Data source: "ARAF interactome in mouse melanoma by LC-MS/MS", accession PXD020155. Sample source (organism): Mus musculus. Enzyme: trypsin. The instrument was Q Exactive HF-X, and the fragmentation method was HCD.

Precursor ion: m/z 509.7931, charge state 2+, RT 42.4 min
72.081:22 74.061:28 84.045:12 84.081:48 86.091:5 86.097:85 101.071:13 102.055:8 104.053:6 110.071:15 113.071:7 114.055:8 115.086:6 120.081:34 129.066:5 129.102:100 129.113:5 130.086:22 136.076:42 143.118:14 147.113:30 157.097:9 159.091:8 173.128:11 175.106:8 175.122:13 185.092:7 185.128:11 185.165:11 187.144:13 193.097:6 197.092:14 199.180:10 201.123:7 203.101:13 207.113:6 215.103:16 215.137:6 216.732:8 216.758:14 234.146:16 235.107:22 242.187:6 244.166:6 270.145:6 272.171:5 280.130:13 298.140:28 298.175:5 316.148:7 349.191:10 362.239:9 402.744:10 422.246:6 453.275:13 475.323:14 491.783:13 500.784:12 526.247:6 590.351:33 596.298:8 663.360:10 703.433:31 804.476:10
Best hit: [Acetyl]-ATTLDLKSK
Confidence: very strong
Modifications: acetylation on the N-terminus | Formula: C44H79N11O16 | Precursor error: +1.0 ppm | Backbone bonds with an ion: 8 of 8 | Protein's organism: Mus musculus | Observed mass: 1017.572 Da
Annotation: 74.061 imm(T) | 84.081 imm(K-NH3) | 86.097 imm(L/I) | 114.055 b1 | 129.102 y1-H2O | 130.086 y1-NH3 | 147.113 y1 | 197.092 b2-H2O | 215.103 b2 | 234.146 y2 | 298.140 b3-H2O | 316.148 b3 | 362.239 y3 | 402.744 y7++ | 475.323 y4 | 500.784 p-H2O++ | 526.247 b5-H2O | 590.351 y5 | 703.433 y6 | 804.476 y7